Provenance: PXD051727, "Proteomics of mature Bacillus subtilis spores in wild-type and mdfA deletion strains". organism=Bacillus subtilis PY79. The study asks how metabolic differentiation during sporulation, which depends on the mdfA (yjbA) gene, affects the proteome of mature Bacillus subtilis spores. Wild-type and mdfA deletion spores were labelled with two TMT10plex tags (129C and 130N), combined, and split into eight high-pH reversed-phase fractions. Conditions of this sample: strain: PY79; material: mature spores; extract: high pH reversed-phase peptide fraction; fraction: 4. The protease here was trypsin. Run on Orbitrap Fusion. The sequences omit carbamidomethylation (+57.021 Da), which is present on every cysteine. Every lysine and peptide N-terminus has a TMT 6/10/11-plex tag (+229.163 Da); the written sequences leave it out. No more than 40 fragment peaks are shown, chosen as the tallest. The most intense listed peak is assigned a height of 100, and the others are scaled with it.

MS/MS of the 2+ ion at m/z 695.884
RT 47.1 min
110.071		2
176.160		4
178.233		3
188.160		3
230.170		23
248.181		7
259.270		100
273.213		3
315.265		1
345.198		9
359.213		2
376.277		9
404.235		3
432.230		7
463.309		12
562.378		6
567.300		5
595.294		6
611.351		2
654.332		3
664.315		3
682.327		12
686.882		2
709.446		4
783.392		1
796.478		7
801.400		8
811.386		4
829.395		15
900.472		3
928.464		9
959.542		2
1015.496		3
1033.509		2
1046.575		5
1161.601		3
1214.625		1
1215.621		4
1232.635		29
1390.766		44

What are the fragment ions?
mz,ion
376.28,y1
463.31,y2
562.38,y3
709.45,y4
796.48,y5
959.54,y6
1046.58,y7
345.20,b1
432.23,b2
595.29,b3
682.33,b4
829.40,b5
928.46,b6
1015.50,b7
664.32,b4-H2O
811.39,b5-H2O
404.24,a2
567.30,a3
654.33,a4
801.40,a5
900.47,a6
686.88,p-H2O(2+)
1390.77,p
230.17,cleaved tag

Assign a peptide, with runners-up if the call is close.
DSYSFVSK
Confidence: high, 99%

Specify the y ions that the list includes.
y1, y2, y3, y4, y5, y6 and y7.

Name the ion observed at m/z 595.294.
The identity of the m/z 595.294 peak is b3: the first 3 residues (DSY), charge 1+.